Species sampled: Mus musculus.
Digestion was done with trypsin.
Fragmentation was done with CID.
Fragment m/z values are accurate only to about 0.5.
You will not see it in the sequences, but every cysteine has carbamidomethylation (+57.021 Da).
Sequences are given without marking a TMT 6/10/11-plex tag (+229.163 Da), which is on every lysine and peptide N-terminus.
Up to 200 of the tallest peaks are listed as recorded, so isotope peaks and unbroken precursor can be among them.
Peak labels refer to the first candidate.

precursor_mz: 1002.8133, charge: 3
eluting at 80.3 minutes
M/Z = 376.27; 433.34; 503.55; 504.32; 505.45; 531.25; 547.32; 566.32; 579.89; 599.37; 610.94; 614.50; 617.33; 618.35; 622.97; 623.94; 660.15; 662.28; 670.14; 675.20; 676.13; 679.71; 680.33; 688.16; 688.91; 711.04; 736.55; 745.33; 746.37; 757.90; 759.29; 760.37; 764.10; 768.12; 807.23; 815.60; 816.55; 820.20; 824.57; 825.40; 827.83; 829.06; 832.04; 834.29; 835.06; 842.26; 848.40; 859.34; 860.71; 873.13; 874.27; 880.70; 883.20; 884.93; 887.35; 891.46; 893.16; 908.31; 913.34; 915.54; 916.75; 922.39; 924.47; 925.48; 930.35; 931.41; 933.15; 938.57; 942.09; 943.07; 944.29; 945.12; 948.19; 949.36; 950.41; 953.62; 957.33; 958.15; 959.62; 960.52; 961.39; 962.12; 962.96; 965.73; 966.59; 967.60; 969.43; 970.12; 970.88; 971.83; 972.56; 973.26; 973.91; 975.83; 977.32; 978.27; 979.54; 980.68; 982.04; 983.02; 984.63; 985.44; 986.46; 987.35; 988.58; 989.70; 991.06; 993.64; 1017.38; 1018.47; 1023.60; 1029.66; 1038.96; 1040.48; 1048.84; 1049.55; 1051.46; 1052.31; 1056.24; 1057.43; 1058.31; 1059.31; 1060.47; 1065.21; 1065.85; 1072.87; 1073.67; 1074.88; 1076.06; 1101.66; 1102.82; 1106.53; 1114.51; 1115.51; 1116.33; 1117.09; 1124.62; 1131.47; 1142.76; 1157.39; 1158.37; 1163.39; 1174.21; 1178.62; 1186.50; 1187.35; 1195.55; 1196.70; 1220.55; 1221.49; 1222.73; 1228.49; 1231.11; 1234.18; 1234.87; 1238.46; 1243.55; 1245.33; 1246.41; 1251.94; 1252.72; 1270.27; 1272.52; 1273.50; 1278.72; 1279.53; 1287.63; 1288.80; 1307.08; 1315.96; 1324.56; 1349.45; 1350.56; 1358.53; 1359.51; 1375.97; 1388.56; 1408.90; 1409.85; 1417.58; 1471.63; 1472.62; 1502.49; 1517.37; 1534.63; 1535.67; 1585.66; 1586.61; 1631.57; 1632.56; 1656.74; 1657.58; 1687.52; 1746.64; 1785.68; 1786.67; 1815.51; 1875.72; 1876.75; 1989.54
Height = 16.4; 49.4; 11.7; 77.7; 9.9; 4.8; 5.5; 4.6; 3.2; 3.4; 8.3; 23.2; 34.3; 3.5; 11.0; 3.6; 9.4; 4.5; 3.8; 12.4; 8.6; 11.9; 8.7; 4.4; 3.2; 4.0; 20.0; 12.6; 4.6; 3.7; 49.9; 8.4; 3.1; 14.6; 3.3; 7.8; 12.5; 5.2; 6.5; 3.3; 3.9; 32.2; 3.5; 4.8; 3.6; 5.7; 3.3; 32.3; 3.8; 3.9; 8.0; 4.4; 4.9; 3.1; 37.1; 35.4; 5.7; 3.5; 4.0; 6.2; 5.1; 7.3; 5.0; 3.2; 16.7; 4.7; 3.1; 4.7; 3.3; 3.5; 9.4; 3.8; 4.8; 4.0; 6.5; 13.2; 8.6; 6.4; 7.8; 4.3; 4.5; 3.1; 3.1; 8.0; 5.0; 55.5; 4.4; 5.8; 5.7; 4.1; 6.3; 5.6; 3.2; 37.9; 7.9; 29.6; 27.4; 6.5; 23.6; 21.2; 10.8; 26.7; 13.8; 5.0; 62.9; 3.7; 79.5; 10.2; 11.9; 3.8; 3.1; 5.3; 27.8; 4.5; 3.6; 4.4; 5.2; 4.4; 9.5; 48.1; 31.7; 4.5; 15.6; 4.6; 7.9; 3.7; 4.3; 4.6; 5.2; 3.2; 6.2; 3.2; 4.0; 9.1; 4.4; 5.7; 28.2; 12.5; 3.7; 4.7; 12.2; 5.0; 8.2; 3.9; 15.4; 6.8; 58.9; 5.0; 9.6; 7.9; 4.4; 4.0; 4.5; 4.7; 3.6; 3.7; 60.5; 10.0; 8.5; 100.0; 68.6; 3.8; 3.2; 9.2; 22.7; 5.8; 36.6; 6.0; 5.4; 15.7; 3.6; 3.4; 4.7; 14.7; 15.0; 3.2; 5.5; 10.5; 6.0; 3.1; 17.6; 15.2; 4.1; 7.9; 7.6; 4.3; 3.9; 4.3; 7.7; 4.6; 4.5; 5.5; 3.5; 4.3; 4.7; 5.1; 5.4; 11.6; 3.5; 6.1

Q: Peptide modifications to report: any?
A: No, none to report.

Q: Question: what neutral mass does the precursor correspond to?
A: 3005.418 Da, from (m/z − 1.00728) × 3.

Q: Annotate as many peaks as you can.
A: y1 = 376.27; y2 = 433.34; y3 = 504.32; y4 = 617.33; y5 = 745.33; y6 = 859.34; y7 = 930.35; y8 = 1017.38; y16 2+ = 975.83; y18 2+ = 1060.47; y20 2+ = 1124.62; y21 2+ = 1174.21; y24 2+ = 1324.56; b3 = 531.25; b4 = 660.15; b5 = 759.29; b7 = 887.35; b8 = 944.29; b9 = 1057.43; b10 = 1158.37; b11 = 1273.50; b12 = 1388.56; b14 = 1631.57; b14 2+ = 816.55; b15 = 1746.64; b16 = 1875.72; b18 2+ = 1038.96; b21 2+ = 1195.55; b22 2+ = 1251.94; b23 2+ = 1287.63; b24 2+ = 1315.96; y4-H2O = 599.37; y11-NH3 = 1358.53; y20-H2O 2+ = 1115.51; b21-H2O 2+ = 1186.50; b23-H2O 2+ = 1278.72; y9 or b20 2+ = 1131.47; y3 isotope = 505.45; y4 isotope = 618.35; y5 isotope = 746.37; b5 isotope = 760.37; y7 isotope = 931.41; b8 isotope = 945.12; y8 isotope = 1018.47; b9 isotope = 1058.31; y11-NH3 isotope = 1359.51; b14 isotope = 1632.56; b16 isotope = 1876.75

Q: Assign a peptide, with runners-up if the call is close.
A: EGDEVGAGITDDNEDENSANQIAGK (99%)

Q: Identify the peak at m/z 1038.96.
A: m/z 1038.96 is labelled b18 2+, which refers to the first 18 residues (EGDEVGAGITDDNEDENS), charge 2+.

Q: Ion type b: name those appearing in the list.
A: b3, b4, b5, b7, b8, b9, b10, b11, b12, b14, b15, b16, b18, b21, b22, b23 and b24.

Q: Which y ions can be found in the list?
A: y1, y2, y3, y4, y5, y6, y7, y8, y16, y18, y20, y21 and y24.

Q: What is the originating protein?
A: Integrator complex subunit 14 (Ints14, Q8R3P6), residues 281 to 305.